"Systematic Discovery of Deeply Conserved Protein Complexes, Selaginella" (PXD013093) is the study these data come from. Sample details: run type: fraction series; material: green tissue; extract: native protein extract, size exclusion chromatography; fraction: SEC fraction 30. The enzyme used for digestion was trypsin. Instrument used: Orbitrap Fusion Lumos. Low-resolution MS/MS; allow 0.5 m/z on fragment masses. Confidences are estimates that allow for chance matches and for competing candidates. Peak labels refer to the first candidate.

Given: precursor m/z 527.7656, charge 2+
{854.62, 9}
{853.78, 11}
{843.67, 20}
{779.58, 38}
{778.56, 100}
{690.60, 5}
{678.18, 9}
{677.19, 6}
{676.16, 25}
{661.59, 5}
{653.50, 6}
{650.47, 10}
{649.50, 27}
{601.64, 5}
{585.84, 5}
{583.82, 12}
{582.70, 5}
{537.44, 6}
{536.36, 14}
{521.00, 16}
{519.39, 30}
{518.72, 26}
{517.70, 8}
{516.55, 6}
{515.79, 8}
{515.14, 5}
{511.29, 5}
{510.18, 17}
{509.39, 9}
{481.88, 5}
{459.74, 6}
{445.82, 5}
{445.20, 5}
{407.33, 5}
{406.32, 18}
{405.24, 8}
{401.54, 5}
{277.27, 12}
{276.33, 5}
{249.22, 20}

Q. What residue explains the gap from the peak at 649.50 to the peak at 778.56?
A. Gap 129.06: glutamate (E), residue mass 129.04.

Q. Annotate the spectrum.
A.
778.56  y6
779.58  y6 iso1
649.50  y5
518.72  precursor-H2O++
249.22  a2
406.32  b3
536.36  y4
277.27  b2
650.47  b5
405.24  y3
537.44  y4 iso1
276.33  y2
407.33  b3 iso1

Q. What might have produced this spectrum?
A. {"YIELMETR": 0.99}

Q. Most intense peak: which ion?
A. mz=778.56; ion=y6; description=the last 6 residues (ELMETR), charge 1+